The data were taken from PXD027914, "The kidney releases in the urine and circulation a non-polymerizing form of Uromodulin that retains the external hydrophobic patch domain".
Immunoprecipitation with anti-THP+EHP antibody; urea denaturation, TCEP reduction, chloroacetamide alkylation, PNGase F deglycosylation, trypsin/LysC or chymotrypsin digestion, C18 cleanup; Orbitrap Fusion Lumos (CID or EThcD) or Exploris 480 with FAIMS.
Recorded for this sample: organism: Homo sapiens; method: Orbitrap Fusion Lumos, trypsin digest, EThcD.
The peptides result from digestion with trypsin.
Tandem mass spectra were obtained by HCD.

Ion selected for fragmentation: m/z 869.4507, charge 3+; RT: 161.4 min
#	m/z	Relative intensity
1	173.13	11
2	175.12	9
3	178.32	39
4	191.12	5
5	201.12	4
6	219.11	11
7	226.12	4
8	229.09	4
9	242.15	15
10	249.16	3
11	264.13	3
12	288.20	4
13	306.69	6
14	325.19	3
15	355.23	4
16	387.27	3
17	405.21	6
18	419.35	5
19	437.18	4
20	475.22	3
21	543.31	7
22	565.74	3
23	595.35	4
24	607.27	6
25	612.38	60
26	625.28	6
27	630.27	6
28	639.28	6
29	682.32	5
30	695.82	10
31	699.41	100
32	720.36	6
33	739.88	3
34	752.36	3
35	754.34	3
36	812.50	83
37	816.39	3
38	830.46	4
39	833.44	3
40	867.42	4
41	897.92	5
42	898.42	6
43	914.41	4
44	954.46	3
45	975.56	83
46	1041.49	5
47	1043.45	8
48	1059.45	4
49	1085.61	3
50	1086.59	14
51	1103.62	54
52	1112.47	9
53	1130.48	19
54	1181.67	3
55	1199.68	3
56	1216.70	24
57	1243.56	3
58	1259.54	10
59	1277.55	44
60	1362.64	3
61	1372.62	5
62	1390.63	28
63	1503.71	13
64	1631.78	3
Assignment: FAMSSFKDESFILQYLSPQVIR - 99%
Chemical formula: C121H184N28O34S | Calculated mass: 2605.3250 Da | Backbone bonds with an ion: 15 of 21 | Observed mass: 2605.330 Da
Fragment ions: 173.13 [internal LS-CO], 175.12 [y(1)], 191.12 [a(2)], 201.12 [internal LS], 219.11 [b(2)], 226.12 [internal PQ], 242.15 [internal LQ], 288.20 [y(2)], 306.69 [y(5)++], 325.19 [internal PQV], 355.23 [internal ILQ], 387.27 [y(3)], 405.21 [internal LQY], 437.18 [b(4)], 543.31 [y(9)-H2O++], 565.74 [b(10)++], 595.35 [y(5)-NH3], 612.38 [y(5)], 630.27 [b(11)-H2O++], 639.28 [b(11)++], 695.82 [b(12)++], 699.41 [y(6)], 752.36 [b(13)++], 812.50 [y(7)], 816.39 [b(14)++], 897.92 [b(15)++], 898.42 [b(15)++ iso1], 914.41 [b(8)], 954.46 [b(16)++], 975.56 [y(8)], 1043.45 [b(9)], 1085.61 [y(9)-H2O], 1086.59 [y(9)-NH3], 1103.62 [y(9)], 1112.47 [b(10)-H2O], 1130.48 [b(10)], 1199.68 [y(10)-NH3], 1216.70 [y(10)], 1259.54 [b(11)-H2O], 1277.55 [b(11)], 1362.64 [a(12)], 1372.62 [b(12)-H2O], 1390.63 [b(12)], 1503.71 [b(13)], 1631.78 [b(14)]